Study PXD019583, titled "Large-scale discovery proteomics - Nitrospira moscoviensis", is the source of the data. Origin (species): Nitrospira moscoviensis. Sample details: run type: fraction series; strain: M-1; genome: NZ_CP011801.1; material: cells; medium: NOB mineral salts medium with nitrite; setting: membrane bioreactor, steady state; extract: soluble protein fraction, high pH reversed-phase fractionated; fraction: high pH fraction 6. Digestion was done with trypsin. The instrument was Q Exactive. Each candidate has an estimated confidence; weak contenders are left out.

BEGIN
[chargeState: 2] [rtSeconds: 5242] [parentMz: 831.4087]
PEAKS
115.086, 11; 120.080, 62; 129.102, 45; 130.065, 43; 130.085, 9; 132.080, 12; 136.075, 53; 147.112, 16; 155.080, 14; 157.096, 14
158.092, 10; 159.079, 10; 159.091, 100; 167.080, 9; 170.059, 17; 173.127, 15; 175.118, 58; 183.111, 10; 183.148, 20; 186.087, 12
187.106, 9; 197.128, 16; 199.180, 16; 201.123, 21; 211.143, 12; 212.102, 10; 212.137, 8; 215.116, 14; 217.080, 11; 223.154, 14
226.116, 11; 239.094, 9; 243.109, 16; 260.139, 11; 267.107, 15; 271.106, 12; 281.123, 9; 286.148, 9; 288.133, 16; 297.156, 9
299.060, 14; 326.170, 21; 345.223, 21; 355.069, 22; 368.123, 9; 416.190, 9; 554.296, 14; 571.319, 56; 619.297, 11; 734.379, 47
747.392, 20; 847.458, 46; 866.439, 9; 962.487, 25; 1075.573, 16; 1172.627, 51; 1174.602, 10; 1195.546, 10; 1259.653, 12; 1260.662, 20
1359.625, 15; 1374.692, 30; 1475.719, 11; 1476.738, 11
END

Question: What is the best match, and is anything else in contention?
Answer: WTDSPLDLYPEGLR (0.99)

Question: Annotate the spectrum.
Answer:
159.091  immonium W
175.118  y1+
571.319  y5+
136.075  immonium Y
1172.627  y10+
734.379  y6+
847.458  y7+
1374.692  y12+
962.487  y8+
345.223  y3+
326.170  int PLD
183.148  int PL-CO
1075.573  y9+
288.133  b2+
554.296  y5-NH3+
1259.653  y11+
211.143  int PL
260.139  a2+
217.080  int TD
1475.719  y13+
158.092  y1-NH3+

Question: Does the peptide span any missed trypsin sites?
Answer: Zero.